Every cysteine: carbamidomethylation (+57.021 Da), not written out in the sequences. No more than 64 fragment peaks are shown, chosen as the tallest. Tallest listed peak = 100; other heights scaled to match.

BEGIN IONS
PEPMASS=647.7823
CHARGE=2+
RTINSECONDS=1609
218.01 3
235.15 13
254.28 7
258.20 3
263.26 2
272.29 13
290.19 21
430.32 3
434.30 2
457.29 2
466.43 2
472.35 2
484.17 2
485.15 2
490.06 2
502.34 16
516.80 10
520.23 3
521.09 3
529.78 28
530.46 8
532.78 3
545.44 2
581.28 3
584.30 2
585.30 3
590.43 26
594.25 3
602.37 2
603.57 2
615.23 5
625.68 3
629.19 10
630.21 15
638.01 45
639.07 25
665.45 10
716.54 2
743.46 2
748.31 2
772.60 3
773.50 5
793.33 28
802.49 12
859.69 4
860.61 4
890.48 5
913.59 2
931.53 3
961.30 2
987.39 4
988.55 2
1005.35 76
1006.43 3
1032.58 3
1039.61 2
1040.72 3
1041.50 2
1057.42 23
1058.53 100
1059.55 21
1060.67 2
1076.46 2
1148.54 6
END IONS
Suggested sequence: DFTEHYPDE[Methyl]K
Confidence: very likely
Modified residues: methylation on E9
Chemical formula: C58H79N13O21
Calculated mass: 1293.5513 Da
Precursor mass error: -1.0 ppm
Explained intensity: 44%
Bonds covered: 9 of 9
Measured neutral mass: 1293.550 Da
Residues whose order the peaks leave open: none
Annotated peaks:
a2: 235.15
b2: 263.26
y2-H2O: 272.29
y2: 290.19
y4: 502.34
y8(2+): 516.80
y9(2+): 590.43
a5: 602.37
b5: 630.21
y5: 665.45
b6: 793.33
y6: 802.49
b7: 890.48
y7-H2O: 913.59
y7: 931.53
b8-H2O: 987.39
b8-H2O 13C: 988.55
b8: 1005.35
b8 13C: 1006.43
y8: 1032.58
b9: 1148.54

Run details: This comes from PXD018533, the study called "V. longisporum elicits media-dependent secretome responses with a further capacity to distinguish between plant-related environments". Sample organism: Verticillium longisporum. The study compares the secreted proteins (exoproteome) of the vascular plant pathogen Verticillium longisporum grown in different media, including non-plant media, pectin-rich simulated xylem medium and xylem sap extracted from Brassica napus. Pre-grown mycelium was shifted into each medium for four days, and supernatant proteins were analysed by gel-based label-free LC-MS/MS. Recorded for this sample: strain: Vl43; material: culture supernatant (exoproteome); medium: simulated xylem medium; time: 4 days in test medium after 4 days pre-culture. The digest was prepared with trypsin. Tandem mass spectra were obtained on LTQ Orbitrap Velos by means of CID fragmentation. Expect fragment mass errors of up to 0.5 m/z.